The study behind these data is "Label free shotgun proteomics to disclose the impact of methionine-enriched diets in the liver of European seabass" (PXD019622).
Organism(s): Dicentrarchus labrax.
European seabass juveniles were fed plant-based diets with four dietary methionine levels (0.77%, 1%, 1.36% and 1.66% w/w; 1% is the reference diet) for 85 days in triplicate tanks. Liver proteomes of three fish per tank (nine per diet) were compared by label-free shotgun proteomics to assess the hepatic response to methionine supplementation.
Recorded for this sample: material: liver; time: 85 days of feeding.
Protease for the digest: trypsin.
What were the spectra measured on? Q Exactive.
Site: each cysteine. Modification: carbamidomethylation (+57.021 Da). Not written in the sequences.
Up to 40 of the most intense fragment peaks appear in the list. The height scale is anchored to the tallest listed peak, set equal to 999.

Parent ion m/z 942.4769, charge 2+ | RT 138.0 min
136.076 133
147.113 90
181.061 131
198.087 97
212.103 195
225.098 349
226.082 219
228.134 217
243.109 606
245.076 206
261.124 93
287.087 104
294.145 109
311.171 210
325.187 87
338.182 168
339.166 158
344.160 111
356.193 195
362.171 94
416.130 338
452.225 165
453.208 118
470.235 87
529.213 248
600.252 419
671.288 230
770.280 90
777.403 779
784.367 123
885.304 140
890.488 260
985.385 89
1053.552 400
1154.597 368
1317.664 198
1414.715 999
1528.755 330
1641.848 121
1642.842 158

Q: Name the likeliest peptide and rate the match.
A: QNINPYTYLPFGFGPR
Match probability: 99%
Alternative assignments: n/a

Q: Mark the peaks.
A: y12 = 1414.715; y7 = 777.403; b2 = 243.109; y9 = 1053.552; y10 = 1154.597; b2-H2O = 225.098; y13 = 1528.755; y8 = 890.488; b2-NH3 = 226.082; internal NI = 228.134; y11 = 1317.664; internal NP = 212.103; b3 = 356.193; b3-H2O = 338.182; b4-H2O = 452.225; b3-NH3 = 339.166; y14 M+1 = 1642.842; Imm-Y = 136.076; y14 = 1641.848; b4-NH3 = 453.208; internal PYT-H2O = 344.160; internal PYT = 362.171; internal PY = 261.124; internal INP = 325.187; b4 = 470.235

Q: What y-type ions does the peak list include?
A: y7, y8, y9, y10, y11, y12, y13 and y14.